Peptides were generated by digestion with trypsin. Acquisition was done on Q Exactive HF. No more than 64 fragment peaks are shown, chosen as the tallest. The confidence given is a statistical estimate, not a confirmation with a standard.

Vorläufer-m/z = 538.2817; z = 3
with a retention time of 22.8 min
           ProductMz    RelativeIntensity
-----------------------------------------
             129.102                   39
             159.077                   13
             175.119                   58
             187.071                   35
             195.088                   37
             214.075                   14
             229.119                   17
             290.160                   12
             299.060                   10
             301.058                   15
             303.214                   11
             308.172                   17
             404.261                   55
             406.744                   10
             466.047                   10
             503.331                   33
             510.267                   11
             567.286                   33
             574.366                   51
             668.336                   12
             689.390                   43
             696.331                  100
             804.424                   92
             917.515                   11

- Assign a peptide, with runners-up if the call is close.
  HGLTTGELDDAVTKR
Reliability: very strong
Also possible: none

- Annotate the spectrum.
  159.077  internal TG
175.119  y1
187.071  internal GE
195.088  b2
229.119  internal LD
290.160  b3-H2O
303.214  y2
308.172  b3
404.261  y3
503.331  y4
510.267  b5
567.286  b6
574.366  y5
668.336  a7
689.390  y6
696.331  b7
804.424  y7

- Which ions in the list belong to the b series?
  b2, b3, b5, b6 and b7.

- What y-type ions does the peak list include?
  y1, y2, y3, y4, y5, y6 and y7.

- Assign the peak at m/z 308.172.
  m/z 308.172: b3, the first 3 residues (HGL), charge 1+.